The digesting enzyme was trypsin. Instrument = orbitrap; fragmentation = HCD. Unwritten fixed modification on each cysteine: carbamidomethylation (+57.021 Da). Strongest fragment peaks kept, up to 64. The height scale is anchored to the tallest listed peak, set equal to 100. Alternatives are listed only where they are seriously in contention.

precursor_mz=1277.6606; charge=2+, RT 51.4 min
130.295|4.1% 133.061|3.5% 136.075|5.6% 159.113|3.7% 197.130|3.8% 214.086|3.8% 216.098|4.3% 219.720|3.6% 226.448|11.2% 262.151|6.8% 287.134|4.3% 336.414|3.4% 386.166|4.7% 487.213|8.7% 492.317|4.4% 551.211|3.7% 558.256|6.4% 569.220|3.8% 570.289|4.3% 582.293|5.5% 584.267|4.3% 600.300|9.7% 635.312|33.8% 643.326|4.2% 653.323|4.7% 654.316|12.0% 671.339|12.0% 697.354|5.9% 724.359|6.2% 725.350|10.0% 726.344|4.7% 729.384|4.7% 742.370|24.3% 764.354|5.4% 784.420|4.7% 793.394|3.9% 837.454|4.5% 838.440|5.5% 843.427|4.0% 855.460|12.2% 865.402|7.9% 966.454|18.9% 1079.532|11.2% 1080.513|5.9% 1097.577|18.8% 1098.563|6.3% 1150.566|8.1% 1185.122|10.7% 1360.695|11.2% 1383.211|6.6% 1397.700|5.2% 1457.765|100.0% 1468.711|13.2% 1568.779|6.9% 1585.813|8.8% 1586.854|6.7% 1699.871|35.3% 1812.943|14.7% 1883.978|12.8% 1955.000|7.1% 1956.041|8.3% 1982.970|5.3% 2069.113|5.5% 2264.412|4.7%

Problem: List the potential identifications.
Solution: TNAEALAAINQPPLAITTEPFESR
Conf.: 99%

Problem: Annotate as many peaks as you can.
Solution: {"b2": 216.098, "y2": 262.151, "b3": 287.134, "int NAEA": 386.166, "b5": 487.213, "int PPLAI": 492.317, "b6-18": 582.293, "b6": 600.300, "y5": 635.312, "b7-18": 653.323, "b7-17": 654.316, "b7": 671.339, "b8-18": 724.359, "b8-17": 725.350, "y13^2": 729.384, "b8": 742.370, "y6": 764.354, "y14-18^2": 784.420, "b9-18": 837.454, "b9-17": 838.440, "b9": 855.460, "y7": 865.402, "y8": 966.454, "y9": 1079.532, "b11-17": 1080.513, "b11": 1097.577, "y10": 1150.566, "y12": 1360.695, "y13": 1457.765, "y14-17": 1568.779, "y14": 1585.813, "y15": 1699.871, "y16": 1812.943, "y17": 1883.978, "y18": 1955.000}

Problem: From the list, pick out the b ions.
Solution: b2, b3, b5, b6, b7, b8, b9 and b11.

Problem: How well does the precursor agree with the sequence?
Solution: Referenced to the computed m/z of 1277.6610, the error is -0.3 ppm.

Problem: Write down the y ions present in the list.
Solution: y2, y5, y6, y7, y8, y9, y10, y12, y13, y14, y15, y16, y17 and y18.

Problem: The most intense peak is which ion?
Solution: m/z 1457.765 is y13: the last 13 residues (PPLAITTEPFESR), charge 1+.